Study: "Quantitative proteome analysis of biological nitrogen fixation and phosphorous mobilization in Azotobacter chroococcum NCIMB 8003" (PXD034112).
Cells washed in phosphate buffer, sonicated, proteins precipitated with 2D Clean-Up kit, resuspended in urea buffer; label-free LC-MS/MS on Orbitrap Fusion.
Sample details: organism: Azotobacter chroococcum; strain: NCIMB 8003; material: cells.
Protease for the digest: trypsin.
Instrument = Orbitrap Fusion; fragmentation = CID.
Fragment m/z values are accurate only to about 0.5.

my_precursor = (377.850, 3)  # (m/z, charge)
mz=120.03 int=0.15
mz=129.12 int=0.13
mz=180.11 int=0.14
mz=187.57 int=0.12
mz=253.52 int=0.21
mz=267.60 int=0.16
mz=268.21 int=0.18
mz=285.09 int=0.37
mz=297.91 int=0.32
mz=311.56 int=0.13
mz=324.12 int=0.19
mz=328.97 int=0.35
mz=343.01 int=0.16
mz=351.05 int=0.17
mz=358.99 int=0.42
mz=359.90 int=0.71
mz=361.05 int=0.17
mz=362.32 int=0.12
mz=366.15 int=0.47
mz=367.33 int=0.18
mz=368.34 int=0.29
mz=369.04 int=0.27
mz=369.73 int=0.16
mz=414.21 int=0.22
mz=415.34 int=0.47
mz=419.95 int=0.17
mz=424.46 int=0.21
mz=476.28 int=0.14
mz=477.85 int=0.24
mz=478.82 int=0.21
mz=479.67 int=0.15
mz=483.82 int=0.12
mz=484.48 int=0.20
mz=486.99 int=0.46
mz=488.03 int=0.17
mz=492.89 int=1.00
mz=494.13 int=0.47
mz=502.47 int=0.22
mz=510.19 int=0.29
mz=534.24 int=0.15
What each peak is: y8²⁺ = 492.89, y6²⁺ = 359.90, b2 = 285.09, y8³⁺ = 328.97, y4 = 510.19, b3 = 414.21, y7²⁺ = 424.46, y5²⁺ = 324.12, b7²⁺ = 419.95, Imm-F = 120.03, y1-H2O = 129.12, b5²⁺ = 311.56
Sequence: FHEAHESFK (prob. 0.99)
Chemical formula: C52H70N14O15 | Neutral mass: 1130.528 Da